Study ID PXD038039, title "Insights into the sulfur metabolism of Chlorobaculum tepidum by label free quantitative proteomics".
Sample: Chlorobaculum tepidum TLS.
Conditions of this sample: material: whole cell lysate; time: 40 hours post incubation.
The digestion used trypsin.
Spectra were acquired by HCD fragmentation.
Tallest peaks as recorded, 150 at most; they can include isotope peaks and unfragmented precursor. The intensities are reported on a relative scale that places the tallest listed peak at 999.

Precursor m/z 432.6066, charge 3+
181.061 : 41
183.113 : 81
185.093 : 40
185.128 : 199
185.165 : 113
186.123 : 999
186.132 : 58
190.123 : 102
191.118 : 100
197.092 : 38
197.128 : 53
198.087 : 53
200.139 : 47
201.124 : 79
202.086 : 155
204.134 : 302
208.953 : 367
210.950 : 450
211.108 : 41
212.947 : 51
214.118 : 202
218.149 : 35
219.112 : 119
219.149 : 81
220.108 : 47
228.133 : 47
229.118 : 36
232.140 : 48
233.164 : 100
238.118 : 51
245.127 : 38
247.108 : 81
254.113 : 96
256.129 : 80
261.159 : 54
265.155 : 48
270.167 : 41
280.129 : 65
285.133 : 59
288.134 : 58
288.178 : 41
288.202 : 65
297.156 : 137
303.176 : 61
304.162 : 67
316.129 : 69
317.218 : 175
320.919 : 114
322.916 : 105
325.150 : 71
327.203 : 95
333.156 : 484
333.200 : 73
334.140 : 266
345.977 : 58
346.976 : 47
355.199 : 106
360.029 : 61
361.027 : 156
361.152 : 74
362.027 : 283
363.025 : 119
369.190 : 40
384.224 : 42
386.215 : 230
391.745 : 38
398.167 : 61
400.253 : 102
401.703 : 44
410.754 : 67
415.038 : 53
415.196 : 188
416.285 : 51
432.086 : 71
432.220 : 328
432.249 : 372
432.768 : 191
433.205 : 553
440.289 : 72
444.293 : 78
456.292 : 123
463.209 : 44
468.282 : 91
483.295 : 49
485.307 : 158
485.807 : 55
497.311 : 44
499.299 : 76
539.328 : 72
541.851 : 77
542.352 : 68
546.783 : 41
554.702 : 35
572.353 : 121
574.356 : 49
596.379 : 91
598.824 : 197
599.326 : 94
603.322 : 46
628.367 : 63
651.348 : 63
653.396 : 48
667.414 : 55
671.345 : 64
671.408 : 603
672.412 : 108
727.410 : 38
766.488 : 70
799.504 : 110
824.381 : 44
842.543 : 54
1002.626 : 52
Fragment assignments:
ion	m/z
a2	186.123
b2-17	197.092
y2	204.134
b2	214.118
internal-PSA-18	238.118
internal-PSA	256.129
y3	317.218
b3	327.203
internal-PSAV	355.199
b4	384.224
y8-17(2+)	391.745
y8(2+)	400.253
y4	416.285
internal-PSAVL	468.282
y10(2+)	485.307
y10(2+) isotope	485.807
b5	497.311
y11(2+)	541.851
y11(2+) isotope	542.352
y6	574.356
y7-18	653.396
y7	671.408
y7 isotope	672.412
y8	799.504
Interpretation: NVIGIKPSAVLGK [99%]
Modified residues: none; Chemical formula: C59H106N16O16; Precursor error: +0.5 ppm; Bond coverage: 9 of 12; Order not fixed by the main ion series: N1-V2, S8-A9, G12-K13